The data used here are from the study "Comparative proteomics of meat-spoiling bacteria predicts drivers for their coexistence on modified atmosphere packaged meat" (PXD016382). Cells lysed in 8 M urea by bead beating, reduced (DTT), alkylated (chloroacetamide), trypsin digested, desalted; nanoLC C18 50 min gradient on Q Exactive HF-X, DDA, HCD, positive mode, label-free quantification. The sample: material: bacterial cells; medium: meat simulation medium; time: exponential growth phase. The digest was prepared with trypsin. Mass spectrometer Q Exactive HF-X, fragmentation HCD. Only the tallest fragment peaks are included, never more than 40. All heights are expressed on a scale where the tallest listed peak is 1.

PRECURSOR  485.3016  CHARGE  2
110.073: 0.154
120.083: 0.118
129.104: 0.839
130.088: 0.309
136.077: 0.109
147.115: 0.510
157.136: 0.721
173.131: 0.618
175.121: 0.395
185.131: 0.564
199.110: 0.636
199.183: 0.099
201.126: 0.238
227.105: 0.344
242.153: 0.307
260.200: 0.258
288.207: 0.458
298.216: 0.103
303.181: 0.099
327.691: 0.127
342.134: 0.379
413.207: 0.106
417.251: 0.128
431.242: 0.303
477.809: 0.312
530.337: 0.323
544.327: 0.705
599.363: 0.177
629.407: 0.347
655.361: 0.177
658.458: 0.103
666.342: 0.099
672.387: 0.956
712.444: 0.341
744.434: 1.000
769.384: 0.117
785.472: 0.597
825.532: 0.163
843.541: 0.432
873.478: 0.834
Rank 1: ALIQIQQR (confidence 99%)
PTMs: none
Matched intensity: 32%
Cleavages seen: 6 of 7
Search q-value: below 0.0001
Neutral mass: 968.589 Da
Order not shown by the fragments: A1-L2
Labelled peaks: 157.136 -> a(2)+, 175.121 -> y(1)+, 185.131 -> b(2)+, 298.216 -> b(3)+, 303.181 -> y(2)+, 431.242 -> y(3)+, 544.327 -> y(4)+, 655.361 -> y(5)-NH3+, 672.387 -> y(5)+, 785.472 -> y(6)+